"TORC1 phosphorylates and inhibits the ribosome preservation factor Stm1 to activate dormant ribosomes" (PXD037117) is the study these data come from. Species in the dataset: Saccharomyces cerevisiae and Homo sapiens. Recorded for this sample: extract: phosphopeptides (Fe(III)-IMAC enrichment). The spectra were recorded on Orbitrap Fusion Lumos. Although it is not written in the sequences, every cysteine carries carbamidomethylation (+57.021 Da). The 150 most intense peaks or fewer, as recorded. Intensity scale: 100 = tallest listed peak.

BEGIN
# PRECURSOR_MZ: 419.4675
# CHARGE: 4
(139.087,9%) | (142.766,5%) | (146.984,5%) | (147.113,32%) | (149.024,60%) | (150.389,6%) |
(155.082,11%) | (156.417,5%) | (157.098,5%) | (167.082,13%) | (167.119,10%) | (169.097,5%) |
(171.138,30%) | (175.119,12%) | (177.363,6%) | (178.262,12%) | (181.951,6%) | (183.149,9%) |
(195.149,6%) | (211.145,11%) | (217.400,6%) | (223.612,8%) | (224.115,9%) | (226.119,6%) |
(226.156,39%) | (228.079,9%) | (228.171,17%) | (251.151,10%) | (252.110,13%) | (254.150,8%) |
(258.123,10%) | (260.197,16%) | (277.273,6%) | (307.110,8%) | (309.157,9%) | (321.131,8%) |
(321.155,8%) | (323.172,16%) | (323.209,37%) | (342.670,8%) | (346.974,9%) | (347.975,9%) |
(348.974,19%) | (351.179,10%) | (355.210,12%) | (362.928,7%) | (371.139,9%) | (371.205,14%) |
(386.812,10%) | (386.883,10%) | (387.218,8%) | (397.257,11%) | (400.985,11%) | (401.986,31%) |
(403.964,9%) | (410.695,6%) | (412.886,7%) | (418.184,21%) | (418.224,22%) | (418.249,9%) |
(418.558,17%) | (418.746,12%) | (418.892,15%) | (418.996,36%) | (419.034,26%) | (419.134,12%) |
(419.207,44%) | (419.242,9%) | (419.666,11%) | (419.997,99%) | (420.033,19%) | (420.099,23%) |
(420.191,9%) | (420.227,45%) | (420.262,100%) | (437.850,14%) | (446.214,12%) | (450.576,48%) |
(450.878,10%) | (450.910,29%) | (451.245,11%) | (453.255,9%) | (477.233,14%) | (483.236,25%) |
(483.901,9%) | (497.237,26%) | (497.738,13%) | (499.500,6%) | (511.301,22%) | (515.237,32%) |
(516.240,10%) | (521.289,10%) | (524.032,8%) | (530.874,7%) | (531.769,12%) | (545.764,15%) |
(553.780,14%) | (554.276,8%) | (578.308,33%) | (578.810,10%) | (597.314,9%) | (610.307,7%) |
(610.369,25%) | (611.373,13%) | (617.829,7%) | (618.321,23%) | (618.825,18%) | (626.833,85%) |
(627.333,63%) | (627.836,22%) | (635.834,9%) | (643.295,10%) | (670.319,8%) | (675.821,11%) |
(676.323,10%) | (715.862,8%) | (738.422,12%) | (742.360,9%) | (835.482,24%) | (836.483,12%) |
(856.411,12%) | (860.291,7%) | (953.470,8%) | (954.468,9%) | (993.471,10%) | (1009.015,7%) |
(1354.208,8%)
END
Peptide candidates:
- VKPPGGHS[Phospho]PQVNHLK [99%]
Mods: phosphorylation on S8
Formula: C71H116N23O22P
Precursor error: +0.4 ppm
Intensity explained: 27%
Residues the ladder does not order: V1-K2, P4-S8
Fragment annotation:
y(1): 147.113
b(2)-NH3: 211.145
b(2): 228.171
int. GGH: 252.110
y(2): 260.197
int. PPGG: 309.157
int. KPP: 323.209
int. VNH: 351.179
y(3): 397.257
int. PPGGH: 446.214
y(12)+++: 450.878
y(13)+++: 483.236
y(4): 511.301
y(9)-H3PO4++: 521.289
y(11)-H3PO4++: 578.308
y(11)-H3PO4++ isotope: 578.810
y(5): 610.369
y(5) isotope: 611.373
y(12)-H3PO4++: 626.833
y(12)-H3PO4++ isotope: 627.333
y(12)-H3PO4++ 2nd isotope: 627.836
y(12)++: 675.821
y(12)++ isotope: 676.323
y(6): 738.422
y(7): 835.482
y(7) isotope: 836.483